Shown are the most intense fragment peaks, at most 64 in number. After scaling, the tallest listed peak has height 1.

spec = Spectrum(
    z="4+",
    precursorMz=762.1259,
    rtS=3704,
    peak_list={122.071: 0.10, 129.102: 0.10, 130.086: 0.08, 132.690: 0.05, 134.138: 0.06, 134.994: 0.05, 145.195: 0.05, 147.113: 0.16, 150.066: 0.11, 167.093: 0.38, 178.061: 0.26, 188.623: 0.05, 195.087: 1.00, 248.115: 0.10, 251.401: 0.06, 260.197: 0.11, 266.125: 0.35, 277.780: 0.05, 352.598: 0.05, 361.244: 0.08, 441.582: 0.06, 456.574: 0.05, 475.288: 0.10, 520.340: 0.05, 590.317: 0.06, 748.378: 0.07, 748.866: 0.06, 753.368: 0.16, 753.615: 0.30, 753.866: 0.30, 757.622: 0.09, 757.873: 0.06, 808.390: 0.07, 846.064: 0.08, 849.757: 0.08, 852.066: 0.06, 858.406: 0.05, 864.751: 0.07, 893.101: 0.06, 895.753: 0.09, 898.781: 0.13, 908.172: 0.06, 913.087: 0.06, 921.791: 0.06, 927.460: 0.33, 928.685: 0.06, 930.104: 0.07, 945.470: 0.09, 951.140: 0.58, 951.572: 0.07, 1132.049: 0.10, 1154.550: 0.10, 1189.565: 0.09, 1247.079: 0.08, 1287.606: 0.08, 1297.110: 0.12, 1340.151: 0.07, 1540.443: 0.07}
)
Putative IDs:
1) GHASFVNSC(cam)SGARRGPELLVSASDDNTIK, 90%
Modified residues: carbamidomethylation on C9
Molecular formula: C126H205N41O45S
Cleavages seen: 7 of 28
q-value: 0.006
Species: Trichoplusia ni
Identified fragments: y1 147.11, y2 260.20, y3 361.24, y4 475.29, y5 590.32, y26 3+ 927.46, y27 3+ 951.14, b2 195.09, b3 266.13, b26 3+ 895.75, y1-H2O 129.10, y1-NH3 130.09, b3-H2O 248.12, a2 167.09, parent-H2O 4+ 757.62, parent-NH3 4+ 757.87

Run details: The biological material was derived from Trichoplusia ni. Proteolysis: trypsin. Instrument and fragmentation method: Orbitrap Exploris 480, HCD.